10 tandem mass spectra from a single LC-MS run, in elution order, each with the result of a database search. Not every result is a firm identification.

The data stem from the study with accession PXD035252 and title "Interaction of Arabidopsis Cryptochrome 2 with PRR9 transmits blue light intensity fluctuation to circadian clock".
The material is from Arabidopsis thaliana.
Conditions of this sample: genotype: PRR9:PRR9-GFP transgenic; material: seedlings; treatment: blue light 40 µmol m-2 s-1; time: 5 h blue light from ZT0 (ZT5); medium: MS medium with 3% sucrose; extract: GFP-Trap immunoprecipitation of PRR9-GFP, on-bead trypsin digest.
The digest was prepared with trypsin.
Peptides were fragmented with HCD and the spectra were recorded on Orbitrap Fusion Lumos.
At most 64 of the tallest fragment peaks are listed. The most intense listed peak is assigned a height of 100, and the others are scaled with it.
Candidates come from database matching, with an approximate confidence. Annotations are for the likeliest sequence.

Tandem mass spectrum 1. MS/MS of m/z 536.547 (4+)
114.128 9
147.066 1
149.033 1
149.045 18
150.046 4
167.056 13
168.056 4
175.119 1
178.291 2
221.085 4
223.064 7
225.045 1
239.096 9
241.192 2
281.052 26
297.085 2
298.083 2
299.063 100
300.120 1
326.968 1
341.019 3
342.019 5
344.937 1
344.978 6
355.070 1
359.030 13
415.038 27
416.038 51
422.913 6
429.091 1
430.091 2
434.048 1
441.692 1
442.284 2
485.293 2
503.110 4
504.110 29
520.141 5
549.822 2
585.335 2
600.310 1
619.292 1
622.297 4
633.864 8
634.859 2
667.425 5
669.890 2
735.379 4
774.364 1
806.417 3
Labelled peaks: y1 +R at 175.119; y4 +PGI at 442.284; y6 +PK at 667.425; y9²⁺ +SSK at 485.293; y10²⁺ +E at 549.822; y11²⁺ +A at 585.335; y12²⁺ +P at 633.864; y12³⁺ at 422.913; b5 at 622.297; b6 +L at 735.379; b7 +A at 806.417; b17³⁺ at 600.310
ID: NLH[Carbamidomethyl]EALAAPAESSKPKPGIR, probability 20%; else [Carbamidomethyl]-NLHEALAAPAESSKPKPGIR, probability 15%
The fragments leave the site open.
Measured neutral mass: 2142.159 Da

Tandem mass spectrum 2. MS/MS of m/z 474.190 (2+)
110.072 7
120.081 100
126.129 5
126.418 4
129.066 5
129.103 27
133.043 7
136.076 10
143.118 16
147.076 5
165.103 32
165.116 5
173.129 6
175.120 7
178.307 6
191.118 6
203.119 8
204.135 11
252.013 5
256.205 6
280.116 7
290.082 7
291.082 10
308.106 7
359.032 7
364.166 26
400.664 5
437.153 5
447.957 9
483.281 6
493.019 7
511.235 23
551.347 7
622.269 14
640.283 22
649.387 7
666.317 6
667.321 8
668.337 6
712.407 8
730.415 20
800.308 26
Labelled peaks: y2 +GK at 204.135; y3 +C[Carbamidomethyl] at 364.166; y4 +F at 511.235; y5 +E at 640.283; y6 +C[Carbamidomethyl] at 800.308; y6²⁺ at 400.664; b2 +FC[Carbamidomethyl] at 308.106; b3 +E at 437.153; y1-H2O at 129.103; y5-H2O at 622.269; a2 at 280.116; int C[Carbamidomethyl]E at 290.082; imm F at 120.081; imm C(cam) at 133.043
ID: FC[Carbamidomethyl]EFC[Carbamidomethyl]GK, probability 99%
Mods: carbamidomethylation on C2 and carbamidomethylation on C5
Theoretical neutral mass: 946.3677 Da
Measured neutral mass: 946.365 Da
Cleavage: one end was not made by the enzyme

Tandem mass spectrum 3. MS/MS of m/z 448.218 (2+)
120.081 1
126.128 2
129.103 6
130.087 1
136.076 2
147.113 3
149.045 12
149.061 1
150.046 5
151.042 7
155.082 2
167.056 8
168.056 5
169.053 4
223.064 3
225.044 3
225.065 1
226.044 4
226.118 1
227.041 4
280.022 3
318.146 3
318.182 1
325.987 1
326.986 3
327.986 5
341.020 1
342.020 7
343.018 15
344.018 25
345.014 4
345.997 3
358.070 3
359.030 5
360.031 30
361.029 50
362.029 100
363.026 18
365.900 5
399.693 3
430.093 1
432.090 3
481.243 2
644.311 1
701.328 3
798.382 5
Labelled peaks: y1 +K at 147.113; y3 +GN at 318.182; y4 +Y at 481.243; y5 +Y at 644.311; y6 +G at 701.328; y7 +P at 798.382; y7²⁺ at 399.693; y1-H2O at 129.103; y1-NH3 at 130.087; imm Y at 136.076
ID: PPGYYGNK, probability 90%
Mods: none
Theoretical neutral mass: 894.4236 Da
Measured neutral mass: 894.421 Da
Cleavage: one end was not made by the enzyme

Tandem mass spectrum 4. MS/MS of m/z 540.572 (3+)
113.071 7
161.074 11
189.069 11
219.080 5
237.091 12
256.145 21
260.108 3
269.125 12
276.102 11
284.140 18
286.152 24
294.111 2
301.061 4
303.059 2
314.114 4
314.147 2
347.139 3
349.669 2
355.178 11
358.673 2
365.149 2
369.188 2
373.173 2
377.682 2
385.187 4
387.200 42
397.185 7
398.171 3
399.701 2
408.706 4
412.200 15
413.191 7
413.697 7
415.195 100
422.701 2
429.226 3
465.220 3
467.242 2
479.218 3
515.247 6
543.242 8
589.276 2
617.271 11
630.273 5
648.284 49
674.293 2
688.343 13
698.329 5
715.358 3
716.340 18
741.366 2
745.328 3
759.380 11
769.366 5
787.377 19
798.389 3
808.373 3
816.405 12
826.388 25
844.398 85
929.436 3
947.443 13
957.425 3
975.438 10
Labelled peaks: nothing assigned
ID: unknown
Measured neutral mass: 1618.694 Da

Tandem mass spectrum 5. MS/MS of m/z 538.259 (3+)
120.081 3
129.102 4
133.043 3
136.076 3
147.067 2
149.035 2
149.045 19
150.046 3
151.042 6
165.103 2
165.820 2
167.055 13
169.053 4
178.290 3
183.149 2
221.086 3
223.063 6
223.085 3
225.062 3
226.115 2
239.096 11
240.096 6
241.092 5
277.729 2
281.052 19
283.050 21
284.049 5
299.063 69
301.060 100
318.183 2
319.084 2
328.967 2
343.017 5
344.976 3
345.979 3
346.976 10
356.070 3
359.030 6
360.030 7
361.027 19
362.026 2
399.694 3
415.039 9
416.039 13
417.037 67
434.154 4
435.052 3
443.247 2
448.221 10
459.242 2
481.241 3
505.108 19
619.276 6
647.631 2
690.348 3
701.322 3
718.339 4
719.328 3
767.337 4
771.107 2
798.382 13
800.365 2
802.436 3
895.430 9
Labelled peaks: y3 +GNK at 318.183; y4 +Y at 481.241; y6 +GY at 701.322; y7 +P at 798.382; y7²⁺ at 399.694; y8 +P at 895.430; y8²⁺ at 448.221; b3 +[Carbamidomethyl]-KC[Carbamidomethyl]L at 459.242; b4 +C[Carbamidomethyl] at 619.276; b5 +V at 718.339; y1-H2O at 129.102; a5 at 690.348; imm C(cam) at 133.043; imm Y at 136.076
ID: [Carbamidomethyl]-KC[Carbamidomethyl]LC[Carbamidomethyl]VPPGYYGNK, probability 30%
Measured neutral mass: 1611.755 Da

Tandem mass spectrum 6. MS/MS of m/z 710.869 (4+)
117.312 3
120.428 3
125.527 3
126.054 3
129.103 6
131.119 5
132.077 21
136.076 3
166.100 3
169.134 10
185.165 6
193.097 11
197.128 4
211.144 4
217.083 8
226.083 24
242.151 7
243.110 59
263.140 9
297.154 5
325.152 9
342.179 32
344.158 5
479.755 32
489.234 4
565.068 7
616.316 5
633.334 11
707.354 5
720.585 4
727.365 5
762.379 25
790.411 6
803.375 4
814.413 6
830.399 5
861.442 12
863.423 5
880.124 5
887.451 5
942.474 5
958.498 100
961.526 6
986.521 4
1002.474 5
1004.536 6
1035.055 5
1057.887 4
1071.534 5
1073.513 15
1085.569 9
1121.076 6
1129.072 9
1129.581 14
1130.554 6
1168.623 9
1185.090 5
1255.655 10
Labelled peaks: y5 at 633.334; y6 +E at 762.379; y7 +V at 861.442; y8 +P at 958.498; y8²⁺ at 479.755; y10 +PI at 1168.623; y11 +S at 1255.655; y18²⁺ at 1035.055; y20²⁺ +ST at 1129.072; b2 +NQ at 243.110; b3 +V at 342.179; b10 at 1085.569; y1-H2O at 129.103; y5-NH3 at 616.316; b2-NH3 at 226.083; b3-NH3 at 325.152; int PV-CO at 169.134; int PV at 197.128; int PI at 211.144; int ES at 217.083; int LQ at 242.151; int TNQ at 344.158; y20²⁺ iso1 at 1129.581
ID: NQVLQSTVTNQKQDSPIPVESNREK picked at isotope +1, probability 85%
Mods: none
Theoretical neutral mass: 2838.4472 Da
Measured neutral mass: 2839.447 Da (M+1 peak)

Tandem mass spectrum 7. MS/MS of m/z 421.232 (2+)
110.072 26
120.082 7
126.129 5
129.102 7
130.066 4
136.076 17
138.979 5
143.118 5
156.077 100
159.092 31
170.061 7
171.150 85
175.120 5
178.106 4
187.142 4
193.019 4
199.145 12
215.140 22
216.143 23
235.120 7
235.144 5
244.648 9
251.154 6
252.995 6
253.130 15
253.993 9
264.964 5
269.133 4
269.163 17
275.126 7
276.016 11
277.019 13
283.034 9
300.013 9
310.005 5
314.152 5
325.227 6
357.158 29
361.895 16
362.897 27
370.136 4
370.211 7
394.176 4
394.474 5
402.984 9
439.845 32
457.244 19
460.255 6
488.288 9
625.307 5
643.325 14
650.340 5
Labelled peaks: y1 +H at 156.077; y2 +L at 269.163; y3 +T at 370.211; y4 +S at 457.244; y5 +W at 643.325; b2 +VV at 199.145; y2-H2O at 251.154; y5-H2O at 625.307; a2 at 171.150; int TL at 215.140; imm H at 110.072; imm W at 159.092
ID: VVWSTLH, probability 98%
Mods: none
Theoretical neutral mass: 840.4494 Da
Measured neutral mass: 840.449 Da
Cleavage: one end was not made by the enzyme

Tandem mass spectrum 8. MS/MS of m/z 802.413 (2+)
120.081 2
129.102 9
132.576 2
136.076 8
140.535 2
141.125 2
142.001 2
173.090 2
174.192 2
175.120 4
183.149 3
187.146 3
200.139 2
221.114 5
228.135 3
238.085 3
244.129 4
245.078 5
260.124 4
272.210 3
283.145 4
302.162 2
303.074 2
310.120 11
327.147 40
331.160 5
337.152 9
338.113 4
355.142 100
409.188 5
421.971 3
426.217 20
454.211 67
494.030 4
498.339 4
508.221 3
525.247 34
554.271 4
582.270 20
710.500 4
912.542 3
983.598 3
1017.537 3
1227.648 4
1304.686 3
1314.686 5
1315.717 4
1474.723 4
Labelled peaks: y1 +R at 175.120; y4 +PII at 498.339; y6 +VI at 710.500; y8 +SD at 912.542; y9 +A at 983.598; y11 +ED at 1227.648; y12 +S at 1314.686; y13 +C[Carbamidomethyl] at 1474.723
ID: KC[Carbamidomethyl]SEDASDVIPIIR picked at isotope +1, probability 90%
Mods: carbamidomethylation on C2
Theoretical neutral mass: 1601.8083 Da
Measured neutral mass: 1602.811 Da (M+1 peak)

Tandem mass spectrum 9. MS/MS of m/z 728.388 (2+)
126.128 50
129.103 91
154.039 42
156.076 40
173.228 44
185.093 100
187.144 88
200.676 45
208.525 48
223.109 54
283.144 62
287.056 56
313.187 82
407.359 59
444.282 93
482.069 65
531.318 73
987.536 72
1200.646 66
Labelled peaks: y4 at 444.282; y5 +S at 531.318; y9 at 987.536; y11 +NV at 1200.646; b2 +SP at 185.093; int PSK at 313.187
ID: SPANVEIDVSPSKL, probability 90%
Mods: none
Theoretical neutral mass: 1454.7617 Da
Measured neutral mass: 1454.761 Da
Cleavage: one end was not made by the enzyme

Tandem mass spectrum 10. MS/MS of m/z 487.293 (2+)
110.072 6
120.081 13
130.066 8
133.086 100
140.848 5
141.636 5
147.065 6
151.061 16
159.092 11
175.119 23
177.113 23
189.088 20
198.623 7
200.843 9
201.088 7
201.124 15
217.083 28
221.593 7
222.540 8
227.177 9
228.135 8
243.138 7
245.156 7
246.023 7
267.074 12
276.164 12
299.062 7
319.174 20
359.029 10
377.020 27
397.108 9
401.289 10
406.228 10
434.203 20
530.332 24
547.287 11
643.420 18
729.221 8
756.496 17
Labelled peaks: y1 +R at 175.119; y3 +LI at 401.289; y4 +E at 530.332; y5 +L at 643.420; y6 +L at 756.496; b2 +SE at 217.083; a2 at 189.088
ID: SELLELIR picked at isotope +1, probability 99%
Mods: none
Theoretical neutral mass: 971.5651 Da
Measured neutral mass: 972.571 Da (M+1 peak)